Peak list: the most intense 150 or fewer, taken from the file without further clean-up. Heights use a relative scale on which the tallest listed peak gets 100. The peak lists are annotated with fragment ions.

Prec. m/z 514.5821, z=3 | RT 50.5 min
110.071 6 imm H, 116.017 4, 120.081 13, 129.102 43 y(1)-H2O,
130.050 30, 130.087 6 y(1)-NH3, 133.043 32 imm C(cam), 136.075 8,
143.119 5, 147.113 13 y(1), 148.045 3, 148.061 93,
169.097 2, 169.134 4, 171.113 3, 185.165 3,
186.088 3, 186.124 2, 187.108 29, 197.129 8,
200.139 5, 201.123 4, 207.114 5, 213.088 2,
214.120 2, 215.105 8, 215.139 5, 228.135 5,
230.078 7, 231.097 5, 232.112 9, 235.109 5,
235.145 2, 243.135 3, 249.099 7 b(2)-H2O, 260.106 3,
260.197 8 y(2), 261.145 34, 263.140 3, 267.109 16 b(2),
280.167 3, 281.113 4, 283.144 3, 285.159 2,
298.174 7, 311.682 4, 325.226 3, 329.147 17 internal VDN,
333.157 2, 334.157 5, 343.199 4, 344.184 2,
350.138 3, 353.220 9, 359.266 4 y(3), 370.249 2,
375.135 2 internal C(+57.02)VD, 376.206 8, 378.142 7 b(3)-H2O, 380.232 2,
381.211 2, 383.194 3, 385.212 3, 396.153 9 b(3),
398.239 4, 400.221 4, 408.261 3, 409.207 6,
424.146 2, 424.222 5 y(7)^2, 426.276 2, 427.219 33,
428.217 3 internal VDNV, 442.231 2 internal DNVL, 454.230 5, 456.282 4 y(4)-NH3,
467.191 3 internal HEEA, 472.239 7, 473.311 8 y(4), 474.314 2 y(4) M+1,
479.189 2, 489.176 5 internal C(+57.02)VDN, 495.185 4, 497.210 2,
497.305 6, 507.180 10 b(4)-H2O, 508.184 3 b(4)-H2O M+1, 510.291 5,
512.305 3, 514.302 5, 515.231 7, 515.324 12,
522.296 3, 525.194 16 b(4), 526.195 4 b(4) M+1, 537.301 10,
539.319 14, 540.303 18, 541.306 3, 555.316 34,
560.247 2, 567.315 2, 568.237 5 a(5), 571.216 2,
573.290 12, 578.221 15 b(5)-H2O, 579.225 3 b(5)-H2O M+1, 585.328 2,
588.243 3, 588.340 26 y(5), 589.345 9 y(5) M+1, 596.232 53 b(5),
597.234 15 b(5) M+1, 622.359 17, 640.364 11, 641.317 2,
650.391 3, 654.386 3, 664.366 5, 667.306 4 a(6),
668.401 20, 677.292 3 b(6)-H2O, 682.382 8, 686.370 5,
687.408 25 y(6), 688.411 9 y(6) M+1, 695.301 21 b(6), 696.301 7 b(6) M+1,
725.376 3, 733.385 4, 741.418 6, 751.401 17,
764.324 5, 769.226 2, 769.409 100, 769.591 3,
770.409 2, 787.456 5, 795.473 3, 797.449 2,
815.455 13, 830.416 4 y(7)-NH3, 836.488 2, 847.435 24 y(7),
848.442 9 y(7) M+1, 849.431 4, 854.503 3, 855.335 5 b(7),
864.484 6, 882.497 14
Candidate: EHEEAVC(+57.02)VDNVLK (firm, 99%)
Modifications: carbamidomethylation on C7 | Molecular formula: C64H104N18O24S | Calculated monoisotopic mass: 1540.7192 Da | Precursor mass error: +3.4 ppm | Matched intensity: 35% | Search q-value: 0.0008

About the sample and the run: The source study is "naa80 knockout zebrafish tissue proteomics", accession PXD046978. The sample under study is from Danio rerio. Tissue lysis in NP-40 buffer, reduction/alkylation, protein aggregation capture on magnetic beads, trypsin/LysC digestion, C18 desalting; nanoLC 50 cm C18, 195 min gradient, Orbitrap Exploris 480 DDA Top15 HCD. Recorded for this sample: material: gut; genotype: wild type. Digested with trypsin. Instrument used: Orbitrap Exploris 480. Fragmentation used: HCD.